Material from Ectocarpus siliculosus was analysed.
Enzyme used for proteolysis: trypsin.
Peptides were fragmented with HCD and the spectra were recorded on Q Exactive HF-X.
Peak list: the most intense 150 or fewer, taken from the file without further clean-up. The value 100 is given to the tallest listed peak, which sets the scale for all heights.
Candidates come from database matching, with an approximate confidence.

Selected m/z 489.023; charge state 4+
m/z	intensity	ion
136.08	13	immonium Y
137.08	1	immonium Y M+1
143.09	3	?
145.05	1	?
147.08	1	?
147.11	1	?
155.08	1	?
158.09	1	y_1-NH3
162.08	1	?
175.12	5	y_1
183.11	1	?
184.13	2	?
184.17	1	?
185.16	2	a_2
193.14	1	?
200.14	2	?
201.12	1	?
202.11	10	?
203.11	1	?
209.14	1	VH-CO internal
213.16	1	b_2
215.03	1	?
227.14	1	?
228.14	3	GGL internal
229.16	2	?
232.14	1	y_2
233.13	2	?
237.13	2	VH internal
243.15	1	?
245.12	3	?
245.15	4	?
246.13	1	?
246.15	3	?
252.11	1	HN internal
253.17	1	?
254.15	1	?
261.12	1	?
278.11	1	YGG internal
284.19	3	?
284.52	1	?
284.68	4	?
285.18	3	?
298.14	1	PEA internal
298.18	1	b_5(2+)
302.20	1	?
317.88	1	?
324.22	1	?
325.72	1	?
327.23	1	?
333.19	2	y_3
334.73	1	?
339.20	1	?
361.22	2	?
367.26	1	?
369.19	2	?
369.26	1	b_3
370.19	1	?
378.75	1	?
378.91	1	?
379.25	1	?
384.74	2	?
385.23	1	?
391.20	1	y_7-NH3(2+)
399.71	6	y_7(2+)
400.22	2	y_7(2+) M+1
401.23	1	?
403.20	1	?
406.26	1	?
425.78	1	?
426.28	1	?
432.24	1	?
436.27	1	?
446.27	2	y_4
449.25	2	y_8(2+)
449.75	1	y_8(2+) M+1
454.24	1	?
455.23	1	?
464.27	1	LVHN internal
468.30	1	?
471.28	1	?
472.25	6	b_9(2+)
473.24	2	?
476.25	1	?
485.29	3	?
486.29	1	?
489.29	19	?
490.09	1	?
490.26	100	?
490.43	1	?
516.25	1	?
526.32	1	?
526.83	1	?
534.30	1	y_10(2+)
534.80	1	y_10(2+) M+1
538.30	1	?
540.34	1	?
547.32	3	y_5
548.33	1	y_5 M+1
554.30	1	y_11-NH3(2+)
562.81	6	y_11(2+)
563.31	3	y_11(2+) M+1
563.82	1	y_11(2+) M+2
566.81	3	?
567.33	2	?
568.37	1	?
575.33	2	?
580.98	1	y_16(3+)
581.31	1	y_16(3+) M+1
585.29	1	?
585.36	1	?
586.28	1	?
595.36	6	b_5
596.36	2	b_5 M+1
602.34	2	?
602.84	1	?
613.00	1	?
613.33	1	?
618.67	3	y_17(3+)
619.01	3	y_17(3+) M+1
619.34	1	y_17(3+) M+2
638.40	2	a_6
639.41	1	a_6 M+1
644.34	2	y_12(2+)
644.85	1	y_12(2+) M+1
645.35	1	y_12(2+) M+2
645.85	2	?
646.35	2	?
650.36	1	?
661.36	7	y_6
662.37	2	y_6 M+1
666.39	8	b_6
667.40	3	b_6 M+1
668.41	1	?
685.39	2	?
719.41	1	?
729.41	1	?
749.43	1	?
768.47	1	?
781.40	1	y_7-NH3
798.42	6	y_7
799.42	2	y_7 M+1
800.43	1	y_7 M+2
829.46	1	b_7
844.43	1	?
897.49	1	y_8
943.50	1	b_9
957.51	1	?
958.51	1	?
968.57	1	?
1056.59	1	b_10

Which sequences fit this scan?
1) VLRPEAYGGLVHNTLTGR | 0.99